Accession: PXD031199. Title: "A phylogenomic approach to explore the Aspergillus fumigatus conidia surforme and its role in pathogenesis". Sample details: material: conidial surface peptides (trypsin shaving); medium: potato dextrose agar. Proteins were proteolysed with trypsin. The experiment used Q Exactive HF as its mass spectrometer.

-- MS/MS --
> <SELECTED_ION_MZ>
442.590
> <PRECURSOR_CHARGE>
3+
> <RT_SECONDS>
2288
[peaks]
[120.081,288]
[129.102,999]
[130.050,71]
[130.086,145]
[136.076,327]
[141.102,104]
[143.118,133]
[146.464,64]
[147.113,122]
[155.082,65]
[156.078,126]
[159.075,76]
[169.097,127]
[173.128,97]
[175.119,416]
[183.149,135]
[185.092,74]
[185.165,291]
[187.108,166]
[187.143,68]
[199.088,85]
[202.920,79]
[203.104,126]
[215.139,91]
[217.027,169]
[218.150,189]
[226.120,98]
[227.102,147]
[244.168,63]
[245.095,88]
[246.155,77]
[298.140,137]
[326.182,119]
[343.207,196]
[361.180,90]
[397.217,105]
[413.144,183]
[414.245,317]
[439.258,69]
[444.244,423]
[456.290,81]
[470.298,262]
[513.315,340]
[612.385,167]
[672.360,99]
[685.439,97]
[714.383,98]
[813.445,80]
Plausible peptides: {"KVIEPM[Oxidation]VVAPAR": "50%", "KVLEPM[Oxidation]VVAPAR": "50%"}
Leucine and isoleucine cannot be told apart here.
Observed mass: 1324.748 Da
Fragment matches under the best match: {"175.12": "y1+", "246.16": "y2+", "343.21": "y3+", "414.25": "y4+", "513.32": "y5+", "612.39": "y6+", "470.30": "b4+", "714.38": "b6+", "813.45": "b7+", "326.18": "y3-NH3+", "397.22": "y4-NH3+", "439.26": "int(VIEP)"}